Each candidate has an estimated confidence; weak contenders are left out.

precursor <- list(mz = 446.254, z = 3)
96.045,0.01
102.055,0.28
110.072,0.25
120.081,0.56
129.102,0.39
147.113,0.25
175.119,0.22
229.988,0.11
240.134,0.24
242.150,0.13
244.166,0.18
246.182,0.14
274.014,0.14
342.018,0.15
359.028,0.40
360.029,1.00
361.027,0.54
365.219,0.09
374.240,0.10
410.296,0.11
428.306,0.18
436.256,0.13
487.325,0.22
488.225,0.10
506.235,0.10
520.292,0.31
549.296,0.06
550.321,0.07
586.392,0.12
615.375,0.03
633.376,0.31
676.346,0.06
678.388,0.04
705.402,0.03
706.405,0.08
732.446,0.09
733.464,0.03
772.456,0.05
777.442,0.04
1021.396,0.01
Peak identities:
129.102: y1-H2O
102.055: immonium E
147.113: y1
487.325: y4
244.166: y4++
246.182: y2
436.256: b5
586.392: y5
374.240: y3
365.219: b4
772.456: y7
Matches:
  LGPPAEGEVIQVK	confident, 99%
Intensity explained: 26% | Backbone bonds with an ion: 8 of 12 | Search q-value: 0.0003 | Protein match: Lysine-specific demethylase 4C (Kdm4c, Q8VCD7) | Protein's organism: Mus musculus | Measured neutral mass: 1335.740 Da | Order taken from the database: L1-P4, G7-E8

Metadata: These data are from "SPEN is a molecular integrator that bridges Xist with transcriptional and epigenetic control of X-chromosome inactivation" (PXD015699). Material from Mus musculus was analysed. Conditions of this sample: material: nuclear extract; extract: GFP-trap immunoprecipitate. Protease: trypsin. Fragmentation by HCD; spectra measured on Q Exactive HF-X.